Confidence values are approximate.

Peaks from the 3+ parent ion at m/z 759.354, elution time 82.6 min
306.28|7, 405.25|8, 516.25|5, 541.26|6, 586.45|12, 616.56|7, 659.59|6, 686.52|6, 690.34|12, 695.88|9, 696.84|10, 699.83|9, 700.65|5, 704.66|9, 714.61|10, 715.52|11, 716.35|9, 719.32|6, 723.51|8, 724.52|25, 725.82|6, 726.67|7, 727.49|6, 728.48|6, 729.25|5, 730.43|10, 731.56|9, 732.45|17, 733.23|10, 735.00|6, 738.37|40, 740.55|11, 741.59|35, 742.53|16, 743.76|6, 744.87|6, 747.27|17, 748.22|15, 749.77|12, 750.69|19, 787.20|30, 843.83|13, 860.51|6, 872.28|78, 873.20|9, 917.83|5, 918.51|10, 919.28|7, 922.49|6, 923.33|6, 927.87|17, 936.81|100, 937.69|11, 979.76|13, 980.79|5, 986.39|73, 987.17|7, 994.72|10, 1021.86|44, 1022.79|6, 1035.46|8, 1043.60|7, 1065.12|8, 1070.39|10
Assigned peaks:
y9	994.72
y10^2	541.26
y13^2	699.83
y14^2	787.20
y15^2	843.83
y16^2	872.28
y17^2	936.81
y19^2	1021.86
y20^2	1065.12
b3	306.28
b4	405.25
b13^2	690.34
b17^2	922.49
b5-H2O	516.25
b18^2 or y18^2	986.39
Assignment: M(+15.99)SAVEGIC(+71.04)TSESPVIDHQGTK
Confidence: likely, 75%
Also possible: something else [unlikely, 25%]

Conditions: The origin of the sample is Homo sapiens. Protein cleavage by trypsin. Fragmentation technique: CID. Low-resolution MS/MS; allow 0.5 m/z on fragment masses.